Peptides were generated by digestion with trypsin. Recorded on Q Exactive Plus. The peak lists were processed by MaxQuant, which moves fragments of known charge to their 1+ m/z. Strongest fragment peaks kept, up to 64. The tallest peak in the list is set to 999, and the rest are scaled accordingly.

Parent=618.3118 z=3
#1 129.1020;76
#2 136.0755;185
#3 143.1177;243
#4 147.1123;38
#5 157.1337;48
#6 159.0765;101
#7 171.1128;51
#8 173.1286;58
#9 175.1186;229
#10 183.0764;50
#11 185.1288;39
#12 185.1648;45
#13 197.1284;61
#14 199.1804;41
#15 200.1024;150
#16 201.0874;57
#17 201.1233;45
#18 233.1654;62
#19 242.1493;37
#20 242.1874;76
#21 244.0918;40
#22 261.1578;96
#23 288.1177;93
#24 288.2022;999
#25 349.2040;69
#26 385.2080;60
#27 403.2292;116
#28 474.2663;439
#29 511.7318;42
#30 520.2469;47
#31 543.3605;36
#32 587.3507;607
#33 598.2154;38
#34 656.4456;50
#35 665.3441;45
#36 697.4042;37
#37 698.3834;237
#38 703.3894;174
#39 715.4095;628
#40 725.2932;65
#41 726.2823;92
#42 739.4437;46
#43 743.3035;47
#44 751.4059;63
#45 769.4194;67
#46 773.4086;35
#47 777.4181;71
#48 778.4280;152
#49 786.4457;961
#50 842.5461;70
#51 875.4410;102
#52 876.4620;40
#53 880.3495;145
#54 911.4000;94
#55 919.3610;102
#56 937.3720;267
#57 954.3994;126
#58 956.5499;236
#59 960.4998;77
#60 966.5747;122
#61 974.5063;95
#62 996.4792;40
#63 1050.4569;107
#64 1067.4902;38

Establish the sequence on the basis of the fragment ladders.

Precursor neutral mass is 1851.914 Da (m/z 618.3118, charge state 3+).

y ladder, read from the C-terminal end, beginning with water plus a proton (19.018):
y1 175.1186: +156.1008 = R
y2 288.2022: +113.0836 = L/I
y3 403.2292: +115.0270 = D
y4 474.2663: +71.0371 = A
y5 587.3507: +113.0844 = L/I
y6 715.4095: +128.0588 = Q
y7 786.4457: +71.0362 = A
y9 956.5499: +170.1042 = a gap that could be A + V, or G + L/I
What remains between the final y ion and the whole peptide (MH+)? 896.37 = unidentified residues

b series, N-terminal end first, starting from the mass of a proton (1.007):
b2 159.0765: +158.0692 = a gap that could be A + S, or G + T
b3 288.1177: +129.0412 = E
b5 598.2154: +310.0977 = a gap that could be M(+15.99) + Y
b6 726.2823: +128.0669 = Q
b8 954.3994: +228.1171 = a gap that could be D + L/I, or E + V
b9 1067.4902: +113.0908 = L/I

b 726.2823 plus y 956.5499 differs from the neutral mass plus two protons by 171.10 = K(+43.01)
b 954.3994 plus y 956.5499 differs from the neutral mass plus two protons by 57.02 = G

That gives [158.0692 Da]E[310.0977 Da]QK[Carbamyl]GLAQLADLR; these steps do not settle the rest. L = Leu or Ile.

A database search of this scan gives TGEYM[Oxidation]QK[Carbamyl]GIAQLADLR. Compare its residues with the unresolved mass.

158.0692: TG, 158.069 by calculation
310.0977: YM[Oxidation], 310.099 by calculation
The peptide's calculated mass is 1851.915 Da.

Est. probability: 0.90
Fragment ions: 175.1186 -> y1 +R | 288.2022 -> y2 +L | 403.2292 -> y3 +D | 474.2663 -> y4 +A | 587.3507 -> y5 +L | 715.4095 -> y6 +Q | 786.4457 -> y7 +A | 956.5499 -> y9 +GI | 159.0765 -> b2 +TG | 288.1177 -> b3 +E | 598.2154 -> b5 +YM[Oxidation] | 726.2823 -> b6 +Q | 954.3994 -> b8 +K[Carbamyl]G | 1067.4902 -> b9 +I | 697.4042 -> y6-18 | 698.3834 -> y6-17 | 349.2040 -> y6-18(2+) | 769.4194 -> y7-17 | 880.3495 -> b7-17 | 937.3720 -> b8-17 | 1050.4569 -> b9-17 | 143.1177 -> internal GI-28 | 157.1337 -> internal IA-28 | 171.1128 -> internal GI | 185.1288 -> internal IA | 200.1024 -> internal AQ | 242.1493 -> internal QL | 136.0755 -> immonium Y